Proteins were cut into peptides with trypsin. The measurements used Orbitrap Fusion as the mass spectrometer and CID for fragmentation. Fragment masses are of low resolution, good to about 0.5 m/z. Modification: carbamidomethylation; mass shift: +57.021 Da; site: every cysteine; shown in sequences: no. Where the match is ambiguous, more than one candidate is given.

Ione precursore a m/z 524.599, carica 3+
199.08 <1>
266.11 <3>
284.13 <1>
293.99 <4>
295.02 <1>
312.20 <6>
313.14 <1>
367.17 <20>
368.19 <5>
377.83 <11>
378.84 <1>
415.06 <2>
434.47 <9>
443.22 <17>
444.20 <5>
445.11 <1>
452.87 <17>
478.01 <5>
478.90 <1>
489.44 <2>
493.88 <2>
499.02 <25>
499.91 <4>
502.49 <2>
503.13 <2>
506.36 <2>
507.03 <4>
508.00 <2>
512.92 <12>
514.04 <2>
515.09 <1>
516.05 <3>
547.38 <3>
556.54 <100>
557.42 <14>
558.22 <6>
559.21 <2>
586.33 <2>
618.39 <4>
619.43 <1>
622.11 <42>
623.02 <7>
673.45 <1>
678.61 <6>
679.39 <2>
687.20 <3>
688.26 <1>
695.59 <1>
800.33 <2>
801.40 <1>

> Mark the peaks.
* 377.83 = y(6)++
* 434.47 = y(7)++
* 499.02 = y(8)++
* 556.54 = y(9)++
* 622.11 = y(10)++
* 678.61 = y(11)++
* 452.87 = y(11)+++
* 547.38 = y(9)-H2O++
* 312.20 = b(3)-H2O
* 443.22 = b(4)-H2O
* 687.20 = b(6)-H2O
* 444.20 = b(4)-H2O iso1
* 688.26 = b(6)-H2O iso1

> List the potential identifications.
ESLMDEIDIHELK - 99%

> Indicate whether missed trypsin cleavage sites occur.
Zero missed sites.

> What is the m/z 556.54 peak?
The ion at m/z 556.54 is y(9)++, corresponding to the last 9 residues (DEIDIHELK), charge 2+.

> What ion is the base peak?
The annotation at m/z 556.54 is y(9)++, which stands for the last 9 residues (DEIDIHELK), charge 2+.

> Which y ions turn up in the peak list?
y6, y7, y8, y9, y10 and y11.